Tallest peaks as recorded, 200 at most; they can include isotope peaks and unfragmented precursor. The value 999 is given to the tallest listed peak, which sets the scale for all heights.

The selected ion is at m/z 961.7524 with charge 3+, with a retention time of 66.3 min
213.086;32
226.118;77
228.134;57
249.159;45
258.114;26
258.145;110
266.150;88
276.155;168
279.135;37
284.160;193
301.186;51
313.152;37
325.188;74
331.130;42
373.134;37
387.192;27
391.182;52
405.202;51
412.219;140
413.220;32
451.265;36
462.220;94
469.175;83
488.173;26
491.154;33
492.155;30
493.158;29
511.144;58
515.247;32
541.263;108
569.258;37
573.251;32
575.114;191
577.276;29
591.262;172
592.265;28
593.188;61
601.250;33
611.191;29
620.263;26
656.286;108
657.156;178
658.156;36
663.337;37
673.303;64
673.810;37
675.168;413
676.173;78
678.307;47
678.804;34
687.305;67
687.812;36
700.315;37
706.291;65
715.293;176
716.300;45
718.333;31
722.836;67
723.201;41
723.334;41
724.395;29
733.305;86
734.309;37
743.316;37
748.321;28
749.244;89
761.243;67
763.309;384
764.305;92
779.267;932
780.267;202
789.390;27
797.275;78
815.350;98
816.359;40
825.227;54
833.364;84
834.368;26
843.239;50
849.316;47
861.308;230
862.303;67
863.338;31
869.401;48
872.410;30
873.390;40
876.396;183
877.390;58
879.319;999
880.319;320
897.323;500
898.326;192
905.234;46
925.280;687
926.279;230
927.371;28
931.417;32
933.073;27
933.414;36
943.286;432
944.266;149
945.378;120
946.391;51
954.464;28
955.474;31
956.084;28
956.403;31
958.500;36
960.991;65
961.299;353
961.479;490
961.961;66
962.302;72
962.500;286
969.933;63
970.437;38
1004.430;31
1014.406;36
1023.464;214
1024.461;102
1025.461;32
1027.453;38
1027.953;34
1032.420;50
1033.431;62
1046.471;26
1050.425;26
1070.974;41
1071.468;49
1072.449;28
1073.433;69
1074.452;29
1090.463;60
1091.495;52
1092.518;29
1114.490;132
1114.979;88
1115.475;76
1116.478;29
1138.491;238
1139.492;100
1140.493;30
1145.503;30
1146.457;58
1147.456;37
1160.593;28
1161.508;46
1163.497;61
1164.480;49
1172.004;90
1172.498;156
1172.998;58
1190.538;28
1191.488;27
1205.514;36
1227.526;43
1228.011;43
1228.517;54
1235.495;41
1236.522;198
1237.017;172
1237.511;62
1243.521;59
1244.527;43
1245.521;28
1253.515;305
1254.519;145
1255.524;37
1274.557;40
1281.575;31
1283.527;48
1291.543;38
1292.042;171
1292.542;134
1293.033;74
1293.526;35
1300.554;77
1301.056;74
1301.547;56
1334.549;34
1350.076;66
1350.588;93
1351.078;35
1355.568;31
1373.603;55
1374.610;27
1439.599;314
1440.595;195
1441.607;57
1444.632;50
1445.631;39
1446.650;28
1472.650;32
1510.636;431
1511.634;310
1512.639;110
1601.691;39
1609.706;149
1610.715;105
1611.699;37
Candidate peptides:
1. SPVQEN(+0.98)SSDSNKVAWDDFLGDEADEK (0.98)
Formula: C121H179N31O51
Calculated mass: 2882.2366 Da
Share of listed intensity explained: 43%
Cleavages seen: 23 of 25
Matched peaks: 1510.636 -> y13 | 763.309 -> y7 | 1439.599 -> y12 | 1511.634 -> y13 iso1 | 1253.515 -> y11 | 1138.491 -> y10 | 1023.464 -> y9 | 1236.522 -> y22²⁺ | 1440.595 -> y12 iso1 | 284.160 -> b3 | 876.396 -> y8 | 1237.017 -> y22²⁺ iso1 | 591.262 -> y5 | 1292.042 -> y23-NH3²⁺ | 276.155 -> y2 | 1172.498 -> y21²⁺ iso1 | 1609.706 -> y14 | 1254.519 -> y11 iso1 | 412.219 -> b4 | 1292.542 -> y23-NH3²⁺ iso1 | 1114.490 -> y20²⁺ | 945.378 -> b9 | 258.145 -> y2-H2O | 1512.639 -> y13 iso2 | 541.263 -> b5 | 656.286 -> b6 | 1610.715 -> y14 iso1 | 1024.461 -> y9 iso1 | 1139.492 -> y10 iso1 | 462.220 -> y4 | 1350.588 -> y24²⁺ iso1 | 764.305 -> y7 iso1 | 1172.004 -> y21²⁺ | 266.150 -> b3-H2O | 1300.554 -> y23²⁺ | 325.188 -> PVQ internal | 1293.033 -> y23-NH3²⁺ iso2 | 1301.056 -> y23²⁺ iso1 | 722.836 -> b14²⁺ | 687.305 -> b13²⁺ | 1350.076 -> y24²⁺ | 706.291 -> y6 | 969.933 -> y17²⁺ | 1237.511 -> y22²⁺ iso2 | 1033.431 -> b10 iso1 | 1163.497 -> y21-NH3²⁺ | 1146.457 -> b11 | 1172.998 -> y21²⁺ iso2 | 228.134 -> VQ internal | 1441.607 -> y12 iso2 | 1301.547 -> y23²⁺ iso2 | 1373.603 -> b13 | 1228.517 -> y22-NH3²⁺ iso1 | 391.182 -> y3 | 1032.420 -> b10 | 1071.468 -> y19²⁺ iso1 | 869.401 -> y15²⁺ | 678.307 -> b13-H2O²⁺ | 1228.011 -> y22-NH3²⁺ | 1227.526 -> y22-H2O²⁺ | 1070.974 -> y19²⁺ | 1235.495 -> y11-H2O | 723.334 -> b14²⁺ iso1 | 1274.557 -> b12 | 873.390 -> b16²⁺ | 1027.453 -> y18²⁺ | 970.437 -> y17²⁺ iso1 | 1291.543 -> y23-H2O²⁺ | 1255.524 -> y11 iso2 | 569.258 -> PVQEN(+0.98) internal | 743.316 -> b7 | 373.134 -> QEN(+0.98) internal | 1147.456 -> b11 iso1 | 687.812 -> b13²⁺ iso1 | 1014.406 -> b10-H2O | 1351.078 -> y24²⁺ iso2 | 1293.526 -> y23-NH3²⁺ iso3 | 678.804 -> b13-H2O²⁺ iso1 | 1027.953 -> y18²⁺ iso1 | 413.220 -> b4 iso1 | 1025.461 -> y9 iso2 | 573.251 -> y5-H2O | 1004.430 -> b18²⁺ | 1140.493 -> y10 iso2 | 592.265 -> y5 iso1 | 927.371 -> b9-H2O | 956.084 -> prec-NH3³⁺ | 1374.610 -> b13 iso1

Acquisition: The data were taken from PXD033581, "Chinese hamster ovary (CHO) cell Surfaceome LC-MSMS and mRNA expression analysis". The sample comes from Cricetulus griseus. Recorded for this sample: strain: CHO cells; material: cells; extract: cell surface capture N-glycopeptides (biotin hydrazide, streptavidin, PNGaseF release). Protein digestion was performed with trypsin. Instrument used: Q Exactive HF-X.